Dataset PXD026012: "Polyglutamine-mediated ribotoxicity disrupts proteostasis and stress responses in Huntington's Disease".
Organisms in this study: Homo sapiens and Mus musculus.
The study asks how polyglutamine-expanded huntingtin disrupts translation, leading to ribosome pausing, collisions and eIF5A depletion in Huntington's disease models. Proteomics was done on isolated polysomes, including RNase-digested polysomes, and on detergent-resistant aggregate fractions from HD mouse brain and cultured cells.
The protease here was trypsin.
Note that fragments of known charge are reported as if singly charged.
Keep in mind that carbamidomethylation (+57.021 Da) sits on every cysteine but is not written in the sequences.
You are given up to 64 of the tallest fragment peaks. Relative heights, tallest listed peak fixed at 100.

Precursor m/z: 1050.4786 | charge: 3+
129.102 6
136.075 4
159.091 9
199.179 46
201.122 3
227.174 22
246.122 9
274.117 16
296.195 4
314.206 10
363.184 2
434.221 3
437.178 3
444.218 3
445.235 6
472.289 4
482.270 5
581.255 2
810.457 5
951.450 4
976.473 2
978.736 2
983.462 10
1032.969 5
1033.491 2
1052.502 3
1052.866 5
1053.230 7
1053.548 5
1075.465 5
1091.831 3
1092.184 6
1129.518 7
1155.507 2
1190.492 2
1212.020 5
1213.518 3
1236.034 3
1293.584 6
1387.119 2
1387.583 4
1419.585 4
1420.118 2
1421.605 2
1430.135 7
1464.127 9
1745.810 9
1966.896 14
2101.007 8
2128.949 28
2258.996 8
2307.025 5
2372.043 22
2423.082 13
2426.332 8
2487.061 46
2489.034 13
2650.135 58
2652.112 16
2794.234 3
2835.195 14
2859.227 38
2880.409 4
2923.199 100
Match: LISWYDNEYGYSNRVVDLM[Oxidation]AYM[Oxidation]ASKE
Assignment confidence: 0.99
Mods: oxidation on M19 and oxidation on M22
Formula: C140H205N33O46S2
Calculated monoisotopic mass: 3148.4158 Da
Share of listed intensity explained: 65%
Observed mass: 3148.414 Da
Fragment matches:
129.102 6 unknown
136.075 4 immonium Y
159.091 9 immonium W
199.179 46 a2
201.122 3 int. IS
227.174 22 b2
246.122 9 int. SW-CO
274.117 16 int. SW
296.195 4 b3-H2O
314.206 10 b3
363.184 2 y3
434.221 3 y4
437.178 3 int. SWY
444.218 3 unknown
445.235 6 unknown
472.289 4 unknown
482.270 5 b4-H2O
581.255 2 y5
810.457 5 unknown
951.450 4 unknown
976.473 2 unknown
978.736 2 unknown
983.462 10 unknown
1032.969 5 unknown
1033.491 2 unknown
1052.502 3 unknown
1052.866 5 unknown
1053.230 7 unknown
1053.548 5 unknown
1075.465 5 y9
1091.831 3 unknown
1092.184 6 unknown
1129.518 7 unknown
1155.507 2 unknown
1190.492 2 y10
1212.020 5 unknown
1213.518 3 unknown
1236.034 3 unknown
1293.584 6 unknown
1387.119 2 unknown
1387.583 4 b11-NH3
1419.585 4 unknown
1420.118 2 unknown
1421.605 2 unknown
1430.135 7 unknown
1464.127 9 unknown
1745.810 9 y15
1966.896 14 unknown
2101.007 8 unknown
2128.949 28 y18
2258.996 8 unknown
2307.025 5 unknown
2372.043 22 y20
2423.082 13 unknown
2426.332 8 unknown
2487.061 46 y21
2489.034 13 unknown
2650.135 58 y22
2652.112 16 unknown
2794.234 3 unknown
2835.195 14 unknown
2859.227 38 y24-CH4SO
2880.409 4 unknown
2923.199 100 y24